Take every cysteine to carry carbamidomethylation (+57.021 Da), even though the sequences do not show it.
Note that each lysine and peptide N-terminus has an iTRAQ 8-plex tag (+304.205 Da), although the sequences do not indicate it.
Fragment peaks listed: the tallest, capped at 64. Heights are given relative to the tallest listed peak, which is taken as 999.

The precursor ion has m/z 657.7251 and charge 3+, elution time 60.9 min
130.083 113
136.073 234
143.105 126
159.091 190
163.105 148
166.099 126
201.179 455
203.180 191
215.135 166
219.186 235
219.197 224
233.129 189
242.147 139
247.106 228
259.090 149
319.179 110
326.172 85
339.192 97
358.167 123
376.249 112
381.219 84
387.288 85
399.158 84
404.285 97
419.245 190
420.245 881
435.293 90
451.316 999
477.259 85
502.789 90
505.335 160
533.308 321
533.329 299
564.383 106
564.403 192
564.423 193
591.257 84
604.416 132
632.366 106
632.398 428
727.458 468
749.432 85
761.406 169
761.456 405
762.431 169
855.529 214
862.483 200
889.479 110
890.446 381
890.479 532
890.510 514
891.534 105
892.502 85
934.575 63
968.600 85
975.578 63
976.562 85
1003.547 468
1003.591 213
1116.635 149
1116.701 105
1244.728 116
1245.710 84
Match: DIVEELLQYLK 99%
Modifications: only the fixed ones
Molecular formula: C77[13C]14H151N19[15N]2O26
Theoretical neutral mass: 1970.1550 Da
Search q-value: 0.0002
Neutral mass: 1970.153 Da
Residues the ladder does not order: none
Fragment annotation:
130.083 113 ?
136.073 234 ?
143.105 126 ?
159.091 190 ?
163.105 148 ?
166.099 126 ?
201.179 455 ?
203.180 191 ?
215.135 166 ?
219.186 235 ?
219.197 224 ?
233.129 189 ?
242.147 139 ?
247.106 228 ?
259.090 149 ?
319.179 110 ?
326.172 85 ?
339.192 97 ?
358.167 123 ?
376.249 112 ?
381.219 84 ?
387.288 85 ?
399.158 84 ?
404.285 97 ?
419.245 190 ?
420.245 881 b1
435.293 90 ?
451.316 999 y1
477.259 85 ?
502.789 90 ?
505.335 160 a2
533.308 321 ?
533.329 299 b2
564.383 106 ?
564.403 192 y2
564.423 193 ?
591.257 84 ?
604.416 132 ?
632.366 106 ?
632.398 428 b3
727.458 468 y3
749.432 85 ?
761.406 169 ?
761.456 405 ?
762.431 169 ?
855.529 214 y4
862.483 200 a5
889.479 110 ?
890.446 381 ?
890.479 532 b5
890.510 514 ?
891.534 105 ?
892.502 85 ?
934.575 63 ?
968.600 85 y5
975.578 63 ?
976.562 85 ?
1003.547 468 b6
1003.591 213 ?
1116.635 149 b7
1116.701 105 ?
1244.728 116 b8
1245.710 84 ?

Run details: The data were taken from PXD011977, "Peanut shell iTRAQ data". Sample source (organism): Arachis hypogaea. The sample: run type: fraction series; material: shell; extract: high-pH reversed-phase peptide fraction; itraq channels: mixed treatment conditions. Enzyme: trypsin. MS instrument: TripleTOF 5600.